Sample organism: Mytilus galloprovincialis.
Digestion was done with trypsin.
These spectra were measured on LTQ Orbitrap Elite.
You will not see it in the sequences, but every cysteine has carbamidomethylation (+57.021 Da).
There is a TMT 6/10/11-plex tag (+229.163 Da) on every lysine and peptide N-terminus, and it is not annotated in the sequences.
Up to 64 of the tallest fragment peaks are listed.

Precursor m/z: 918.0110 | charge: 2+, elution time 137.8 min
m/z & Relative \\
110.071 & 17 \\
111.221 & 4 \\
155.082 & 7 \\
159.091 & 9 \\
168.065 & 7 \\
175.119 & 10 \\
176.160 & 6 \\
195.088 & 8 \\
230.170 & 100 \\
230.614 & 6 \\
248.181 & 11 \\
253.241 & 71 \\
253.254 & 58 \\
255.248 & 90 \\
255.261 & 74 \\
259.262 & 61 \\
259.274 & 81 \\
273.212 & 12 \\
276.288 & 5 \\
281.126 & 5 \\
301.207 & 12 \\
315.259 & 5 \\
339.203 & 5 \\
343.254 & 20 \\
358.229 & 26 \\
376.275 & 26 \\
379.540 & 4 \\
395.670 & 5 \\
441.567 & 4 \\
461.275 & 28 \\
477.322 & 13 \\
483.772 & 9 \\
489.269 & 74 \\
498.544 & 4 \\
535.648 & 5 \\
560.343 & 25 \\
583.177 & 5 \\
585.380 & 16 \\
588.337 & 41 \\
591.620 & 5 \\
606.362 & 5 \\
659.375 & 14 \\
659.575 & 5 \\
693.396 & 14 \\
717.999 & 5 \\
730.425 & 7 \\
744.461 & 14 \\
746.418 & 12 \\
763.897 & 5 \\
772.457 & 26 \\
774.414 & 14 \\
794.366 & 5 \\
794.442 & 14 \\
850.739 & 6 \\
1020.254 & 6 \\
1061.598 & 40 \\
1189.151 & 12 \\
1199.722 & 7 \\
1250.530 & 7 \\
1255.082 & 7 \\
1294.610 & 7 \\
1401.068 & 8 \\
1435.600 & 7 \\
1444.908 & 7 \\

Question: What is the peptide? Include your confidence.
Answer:
1) AGMVWPGLTSETK: 99%

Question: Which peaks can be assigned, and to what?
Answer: 376.28 y_1 | 477.32 y_2 | 606.36 y_3 | 693.40 y_4 | 794.44 y_5 | 1061.60 y_8 | 301.21 b_1 | 358.23 b_2 | 489.27 b_3 | 588.34 b_4 | 774.41 b_5 | 273.21 a_1 | 461.28 a_3 | 560.34 a_4 | 746.42 a_5 | 159.09 Imm-W | 230.17 tag ion

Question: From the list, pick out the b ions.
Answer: b1, b2, b3, b4 and b5.

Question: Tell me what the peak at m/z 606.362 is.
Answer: At m/z 606.362: y_3, corresponding to the last 3 residues (ETK), charge 1+.

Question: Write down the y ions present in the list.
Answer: y1, y2, y3, y4, y5 and y8.

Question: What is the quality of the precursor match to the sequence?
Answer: The deviation from the calculated m/z of 918.0105 is +0.5 ppm.